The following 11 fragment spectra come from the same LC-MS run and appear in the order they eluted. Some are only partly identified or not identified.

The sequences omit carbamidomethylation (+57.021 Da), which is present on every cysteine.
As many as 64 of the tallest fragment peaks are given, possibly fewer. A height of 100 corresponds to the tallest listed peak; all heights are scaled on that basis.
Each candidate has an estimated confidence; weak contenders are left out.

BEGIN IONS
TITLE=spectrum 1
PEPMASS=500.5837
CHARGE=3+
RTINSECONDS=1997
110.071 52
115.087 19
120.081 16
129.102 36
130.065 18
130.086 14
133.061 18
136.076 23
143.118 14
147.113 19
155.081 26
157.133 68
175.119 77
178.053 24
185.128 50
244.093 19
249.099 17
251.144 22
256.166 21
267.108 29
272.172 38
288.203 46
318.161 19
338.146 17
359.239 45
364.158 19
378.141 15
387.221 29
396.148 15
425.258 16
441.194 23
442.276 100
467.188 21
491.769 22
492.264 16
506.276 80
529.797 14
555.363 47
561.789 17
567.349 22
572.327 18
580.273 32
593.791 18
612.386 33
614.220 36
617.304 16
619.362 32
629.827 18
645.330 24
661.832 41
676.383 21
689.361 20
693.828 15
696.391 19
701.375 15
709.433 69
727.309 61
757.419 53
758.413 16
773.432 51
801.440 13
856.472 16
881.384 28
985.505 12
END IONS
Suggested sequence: LAEHEM(+15.99)PGLM(+15.99)ALR (weak) or LAEHEM(+15.99)PGLM(+15.99)AIR (very weak)
These differ only by I and L, which have the same mass.
Interpreted peaks (first sequence): {"110.071": "H immonium", "157.133": "a2", "175.119": "y1", "185.128": "b2", "288.203": "y2", "338.146": "internal AEH", "359.239": "y3", "364.158": "b6 2+", "378.141": "internal EHE-H2O", "387.221": "y7 2+", "396.148": "internal EHE", "441.194": "b8 2+", "442.276": "y4-CH4SO", "467.188": "internal AEHE", "506.276": "y4", "555.363": "y5-CH4SO", "561.789": "y10-CH4SO 2+", "580.273": "b5", "593.791": "y10 2+", "612.386": "y6-CH4SO", "619.362": "y5", "661.832": "y12-CH4SO 2+", "676.383": "y6", "693.828": "y12 2+", "709.433": "y7-CH4SO", "727.309": "b6", "773.432": "y7", "856.472": "y8-CH4SO", "881.384": "b8"}

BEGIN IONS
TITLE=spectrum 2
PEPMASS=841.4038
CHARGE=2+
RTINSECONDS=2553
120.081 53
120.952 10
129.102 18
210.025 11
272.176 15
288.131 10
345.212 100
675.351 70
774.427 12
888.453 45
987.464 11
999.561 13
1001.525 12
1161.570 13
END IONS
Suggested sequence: GTFGGTCLNVGCIPTK (strong)
Modified residues: only the fixed ones | Mass error: -2.0 ppm | Explained intensity: 85% | Species: Amycolatopsis mediterranei
Interpreted peaks: {"120.081": "F immonium", "129.102": "y1-H2O", "288.131": "b3-H2O", "345.212": "y3", "675.351": "y6", "774.427": "y7", "888.453": "y8", "1001.525": "y9", "1161.570": "y10"}

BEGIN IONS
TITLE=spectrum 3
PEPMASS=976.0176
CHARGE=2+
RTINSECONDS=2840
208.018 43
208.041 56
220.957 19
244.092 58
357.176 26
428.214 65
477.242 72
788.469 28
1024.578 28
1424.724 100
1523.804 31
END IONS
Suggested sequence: DAGIAVGDIDHVVLVGGSTR (strong)
Modified residues: none | Mass error: +1.8 ppm | Explained intensity: 78% | Species: Amycolatopsis mediterranei
Interpreted peaks: {"244.092": "b3", "357.176": "b4", "428.214": "b5", "477.242": "y5", "788.469": "y8", "1024.578": "y10", "1424.724": "y14", "1523.804": "y15"}

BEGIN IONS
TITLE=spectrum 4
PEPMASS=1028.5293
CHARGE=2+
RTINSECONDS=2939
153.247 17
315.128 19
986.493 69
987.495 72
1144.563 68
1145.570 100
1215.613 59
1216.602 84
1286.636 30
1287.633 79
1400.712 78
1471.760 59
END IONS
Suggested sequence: AAGDTVAALAAGTPVSASPWSR (weak)
Interpreted peaks: {"315.128": "b4", "986.493": "y9", "987.495": "y9 M+1", "1144.563": "y11", "1215.613": "y12", "1286.636": "y13"}

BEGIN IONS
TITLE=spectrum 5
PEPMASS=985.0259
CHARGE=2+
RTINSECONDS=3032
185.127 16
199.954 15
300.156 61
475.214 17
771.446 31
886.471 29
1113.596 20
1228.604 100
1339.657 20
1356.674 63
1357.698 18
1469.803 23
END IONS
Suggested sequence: LADVTLQDQVDALQAAAAR (strong)
Modified residues: none | Mass error: +4.9 ppm | Explained intensity: 82% | Species: Amycolatopsis mediterranei
Interpreted peaks: {"185.127": "b2", "300.156": "b3", "771.446": "y8", "886.471": "y9", "1113.596": "y11", "1228.604": "y12", "1339.657": "y13-NH3", "1356.674": "y13"}

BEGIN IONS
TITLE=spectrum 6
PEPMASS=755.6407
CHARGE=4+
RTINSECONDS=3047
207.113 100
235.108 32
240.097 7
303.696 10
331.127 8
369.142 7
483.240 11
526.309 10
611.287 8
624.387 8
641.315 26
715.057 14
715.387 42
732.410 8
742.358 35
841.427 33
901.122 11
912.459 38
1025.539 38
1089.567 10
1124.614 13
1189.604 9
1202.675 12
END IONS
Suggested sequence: AYSGADLLHGPVAAVDGETAVLAVTSAGHGGR (strong)
Modified residues: none | Mass error: +5.9 ppm | Explained intensity: 68% | Species: Amycolatopsis mediterranei
Interpreted peaks: {"207.113": "a2", "235.108": "b2", "331.127": "internal SGAD", "483.240": "y5", "641.315": "y7", "742.358": "y8", "841.427": "y9", "912.459": "y10", "1025.539": "y11", "1124.614": "y12"}

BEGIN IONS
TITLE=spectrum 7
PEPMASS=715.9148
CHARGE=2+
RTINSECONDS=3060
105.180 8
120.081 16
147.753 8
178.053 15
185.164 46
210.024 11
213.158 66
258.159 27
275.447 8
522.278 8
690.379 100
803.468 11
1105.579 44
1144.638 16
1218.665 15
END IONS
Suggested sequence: VLLSSQIPADFLK (strong)
Modified residues: none | Mass error: -2.1 ppm | Explained intensity: 75% | Species: Amycolatopsis mediterranei
Interpreted peaks: {"120.081": "F immonium", "185.164": "a2", "213.158": "b2", "690.379": "y6", "803.468": "y7", "1105.579": "y10", "1218.665": "y11"}

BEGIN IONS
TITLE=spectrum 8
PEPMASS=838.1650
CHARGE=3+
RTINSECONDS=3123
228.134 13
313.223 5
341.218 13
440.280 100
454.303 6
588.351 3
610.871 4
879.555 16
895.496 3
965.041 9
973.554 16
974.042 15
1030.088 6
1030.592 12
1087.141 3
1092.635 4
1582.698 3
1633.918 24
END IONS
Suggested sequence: GGIILIAATNRPDILDPALLRPGR (strong)
Modified residues: none | Mass error: +3.3 ppm | Explained intensity: 89% | Species: Amycolatopsis mediterranei
Interpreted peaks: {"228.134": "b3", "313.223": "a4", "341.218": "b4", "440.280": "y8 2+", "454.303": "b5", "610.871": "y11 2+", "879.555": "y8", "965.041": "y18-NH3 2+", "973.554": "y18 2+", "1030.088": "y19 2+", "1030.592": "y19 2+ M+1", "1092.635": "b21 2+", "1633.918": "b16"}

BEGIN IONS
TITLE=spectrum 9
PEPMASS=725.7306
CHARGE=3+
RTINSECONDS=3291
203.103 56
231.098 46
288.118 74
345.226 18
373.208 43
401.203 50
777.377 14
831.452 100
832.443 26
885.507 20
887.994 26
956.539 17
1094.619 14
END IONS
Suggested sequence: TEGIIPAIESAHALAGALDLGR (strong)
Modified residues: none | Mass error: +0.2 ppm | Explained intensity: 86% | Species: Amycolatopsis mediterranei
Interpreted peaks: {"203.103": "a2", "231.098": "b2", "288.118": "b3", "345.226": "y3", "373.208": "a4", "401.203": "b4", "831.452": "y17 2+", "885.507": "y9", "887.994": "y18 2+"}

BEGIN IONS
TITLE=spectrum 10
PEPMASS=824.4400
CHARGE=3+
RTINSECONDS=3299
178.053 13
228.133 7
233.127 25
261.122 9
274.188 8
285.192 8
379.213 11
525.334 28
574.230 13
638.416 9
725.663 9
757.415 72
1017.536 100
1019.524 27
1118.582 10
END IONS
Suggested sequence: VAGALLISEELDAATPYPGSLEVR (strong)
Modified residues: none | Mass error: +1.1 ppm | Explained intensity: 80% | Species: Amycolatopsis mediterranei
Interpreted peaks: {"228.133": "b3", "233.127": "internal PY-CO", "261.122": "internal PY", "274.188": "y2", "379.213": "y7 2+", "525.334": "b6", "638.416": "b7", "757.415": "y7", "1017.536": "y9", "1118.582": "y10"}

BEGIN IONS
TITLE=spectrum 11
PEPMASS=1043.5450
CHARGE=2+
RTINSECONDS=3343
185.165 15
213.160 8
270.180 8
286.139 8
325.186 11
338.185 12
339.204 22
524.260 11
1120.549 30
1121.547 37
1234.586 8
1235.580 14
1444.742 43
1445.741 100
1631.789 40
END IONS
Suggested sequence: VLGSVGEPINPEAWIWYR (strong)
Modified residues: none | Mass error: +3.4 ppm | Explained intensity: 58% | Species: Amycolatopsis mediterranei
Interpreted peaks: {"185.165": "a2", "213.160": "b2", "270.180": "b3", "286.139": "internal VGE", "325.186": "internal PIN", "338.185": "y2", "339.204": "b4-H2O", "524.260": "y3", "1120.549": "y8", "1121.547": "y8 M+1", "1234.586": "y9", "1444.742": "y11"}

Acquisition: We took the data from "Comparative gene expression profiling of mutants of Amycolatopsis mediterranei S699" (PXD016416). Source species: Amycolatopsis mediterranei S699. Recorded for this sample: material: cells. Proteins were proteolysed with trypsin. Acquired on Q Exactive.